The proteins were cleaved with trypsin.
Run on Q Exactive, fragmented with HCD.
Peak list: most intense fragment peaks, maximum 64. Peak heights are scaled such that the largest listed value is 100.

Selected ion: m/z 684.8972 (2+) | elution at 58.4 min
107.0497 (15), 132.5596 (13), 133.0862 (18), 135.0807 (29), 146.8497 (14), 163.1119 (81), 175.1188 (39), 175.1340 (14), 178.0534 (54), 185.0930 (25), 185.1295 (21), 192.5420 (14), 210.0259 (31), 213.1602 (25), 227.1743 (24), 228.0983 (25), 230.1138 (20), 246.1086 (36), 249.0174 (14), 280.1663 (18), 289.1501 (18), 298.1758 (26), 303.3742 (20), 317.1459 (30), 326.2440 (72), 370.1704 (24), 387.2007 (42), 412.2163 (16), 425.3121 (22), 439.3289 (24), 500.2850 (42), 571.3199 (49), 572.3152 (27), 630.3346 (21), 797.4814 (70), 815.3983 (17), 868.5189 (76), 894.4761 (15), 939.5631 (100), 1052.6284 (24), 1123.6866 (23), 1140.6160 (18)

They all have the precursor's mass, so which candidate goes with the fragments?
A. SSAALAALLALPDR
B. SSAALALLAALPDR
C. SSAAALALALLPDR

A, namely SSAALAALLALPDR. How many b and y ions does each candidate match? 12 for A, 10 for B and 10 for C.

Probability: 99%
Identified fragments:
* 175.1188 = y1
* 185.1295 = int(AL)
* 227.1743 = int(LL)
* 228.0983 = b3-H2O
* 230.1138 = int(SAA)
* 246.1086 = b3
* 289.1501 = a4
* 317.1459 = b4
* 370.1704 = y3-NH3
* 387.2007 = y3
* 412.2163 = b5-H2O
* 500.2850 = y4
* 571.3199 = y5
* 572.3152 = b7
* 797.4814 = y7
* 868.5189 = y8
* 939.5631 = y9
* 1052.6284 = y10
* 1123.6866 = y11